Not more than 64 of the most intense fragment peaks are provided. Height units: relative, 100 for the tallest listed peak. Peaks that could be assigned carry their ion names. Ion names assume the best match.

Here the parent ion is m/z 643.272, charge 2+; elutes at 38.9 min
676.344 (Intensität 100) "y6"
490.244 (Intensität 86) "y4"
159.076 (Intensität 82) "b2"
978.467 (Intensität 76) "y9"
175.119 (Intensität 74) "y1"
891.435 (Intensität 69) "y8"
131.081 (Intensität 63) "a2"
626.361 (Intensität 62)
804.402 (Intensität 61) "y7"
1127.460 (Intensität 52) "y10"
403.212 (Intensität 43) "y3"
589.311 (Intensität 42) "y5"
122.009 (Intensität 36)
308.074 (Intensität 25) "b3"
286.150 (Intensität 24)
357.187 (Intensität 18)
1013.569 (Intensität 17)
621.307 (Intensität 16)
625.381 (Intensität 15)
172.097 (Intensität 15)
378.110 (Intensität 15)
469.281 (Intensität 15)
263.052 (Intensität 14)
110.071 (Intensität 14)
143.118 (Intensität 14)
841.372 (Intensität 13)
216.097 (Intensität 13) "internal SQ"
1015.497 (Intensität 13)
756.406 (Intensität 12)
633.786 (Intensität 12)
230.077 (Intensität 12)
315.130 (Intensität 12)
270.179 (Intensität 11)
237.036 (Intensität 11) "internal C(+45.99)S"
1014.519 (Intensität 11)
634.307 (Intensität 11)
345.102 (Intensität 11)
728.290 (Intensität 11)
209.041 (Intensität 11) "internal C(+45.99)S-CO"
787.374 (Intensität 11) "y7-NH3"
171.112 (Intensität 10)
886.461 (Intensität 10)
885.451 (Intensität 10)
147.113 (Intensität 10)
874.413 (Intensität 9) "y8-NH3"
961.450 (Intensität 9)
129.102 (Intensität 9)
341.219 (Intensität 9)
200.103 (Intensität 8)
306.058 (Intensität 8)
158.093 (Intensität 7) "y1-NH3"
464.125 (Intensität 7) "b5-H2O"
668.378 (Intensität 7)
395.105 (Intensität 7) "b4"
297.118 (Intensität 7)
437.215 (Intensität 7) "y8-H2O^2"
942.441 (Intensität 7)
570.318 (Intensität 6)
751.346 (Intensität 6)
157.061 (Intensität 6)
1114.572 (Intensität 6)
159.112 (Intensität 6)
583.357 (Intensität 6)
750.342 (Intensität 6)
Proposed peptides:
* SAC(+45.99)SSQSVSPMR: 99%
Modifications: methylthio (MMTS) blocking on C3 | Molecular formula: C48H84N16O19S3 | Calculated monoisotopic mass: 1284.5261 Da | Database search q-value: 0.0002 | Source protein: Growth factor receptor-bound protein 14 (Grb14, O88900) | Position in protein: 356-367 | Measured neutral mass: 1284.529 Da | Residues the ladder does not order: S1-A2, P10-M11

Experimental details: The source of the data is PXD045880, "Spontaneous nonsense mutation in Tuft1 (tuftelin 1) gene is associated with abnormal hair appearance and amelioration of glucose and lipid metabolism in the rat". The sample material stems from Rattus norvegicus. Liver powder solubilised in 1% SDS, reduced with TCEP, alkylated with MMTS, SP4 cleanup, Lys-C/trypsin digestion, C18 desalting; 50 cm C18 nanoLC, 120 min gradient, Orbitrap Exploris 480 DDA with FAIMS (-40/-60 V). Experimental condition: strain: BXH6 recombinant inbred; material: liver; genotype: wild type. Protease for the digest: trypsin. Instrument: Orbitrap Exploris 480; fragmentation: HCD.